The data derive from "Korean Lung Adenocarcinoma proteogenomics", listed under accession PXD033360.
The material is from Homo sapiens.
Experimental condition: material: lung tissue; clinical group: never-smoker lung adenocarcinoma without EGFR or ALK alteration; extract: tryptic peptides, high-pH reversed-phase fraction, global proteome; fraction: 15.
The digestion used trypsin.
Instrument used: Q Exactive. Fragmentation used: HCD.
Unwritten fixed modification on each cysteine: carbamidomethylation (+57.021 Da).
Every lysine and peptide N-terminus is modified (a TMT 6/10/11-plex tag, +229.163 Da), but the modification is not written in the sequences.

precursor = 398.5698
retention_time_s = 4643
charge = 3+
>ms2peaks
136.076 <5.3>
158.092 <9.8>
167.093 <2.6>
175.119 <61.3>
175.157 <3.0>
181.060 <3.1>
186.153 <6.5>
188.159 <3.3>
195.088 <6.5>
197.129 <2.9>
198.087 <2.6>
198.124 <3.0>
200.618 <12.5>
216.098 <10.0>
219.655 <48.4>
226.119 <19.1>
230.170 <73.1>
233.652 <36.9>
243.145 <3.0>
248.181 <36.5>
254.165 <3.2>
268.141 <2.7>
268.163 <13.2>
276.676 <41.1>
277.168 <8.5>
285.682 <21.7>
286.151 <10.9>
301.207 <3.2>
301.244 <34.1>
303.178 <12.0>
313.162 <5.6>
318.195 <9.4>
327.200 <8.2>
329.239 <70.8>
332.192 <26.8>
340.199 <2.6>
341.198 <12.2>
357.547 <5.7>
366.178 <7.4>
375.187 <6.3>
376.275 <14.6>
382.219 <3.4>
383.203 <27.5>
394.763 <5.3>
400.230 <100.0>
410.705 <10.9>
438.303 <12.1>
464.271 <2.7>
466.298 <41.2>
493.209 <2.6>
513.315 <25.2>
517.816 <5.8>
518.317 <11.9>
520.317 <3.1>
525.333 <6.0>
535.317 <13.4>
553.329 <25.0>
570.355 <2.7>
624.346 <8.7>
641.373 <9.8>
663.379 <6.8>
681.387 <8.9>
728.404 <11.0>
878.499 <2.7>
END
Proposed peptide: VHSQIPQR
Assignment confidence: firm
Alternatives: nothing close
PTMs: only the fixed ones
Error: -0.3 ppm
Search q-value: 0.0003
Protein match: DENN domain-containing protein 4B (DENND4B, O75064)
Position in protein: 1370-1377
Residues the ladder does not order: none
Matched peaks: 158.092 = y(1)-NH3+ | 175.119 = y(1)+ | 198.087 = internal SQ-H2O | 198.124 = internal PQ-CO | 200.618 = y(3)++ | 216.098 = internal SQ | 226.119 = internal PQ | 230.170 = whole tag | 233.652 = b(2)++ | 268.163 = b(3)-H2O++ | 277.168 = b(3)++ | 286.151 = y(2)-NH3+ | 301.244 = a(1)+ | 303.178 = y(2)+ | 329.239 = b(1)+ | 332.192 = b(4)-H2O++ | 341.198 = b(4)++ | 382.219 = y(3)-H2O+ | 383.203 = y(3)-NH3+ | 400.230 = y(3)+ | 438.303 = a(2)+ | 466.298 = b(2)+ | 513.315 = y(4)+ | 525.333 = a(3)+ | 535.317 = b(3)-H2O+ | 553.329 = b(3)+ | 624.346 = y(5)-NH3+ | 641.373 = y(5)+ | 663.379 = b(4)-H2O+ | 681.387 = b(4)+ | 728.404 = y(6)+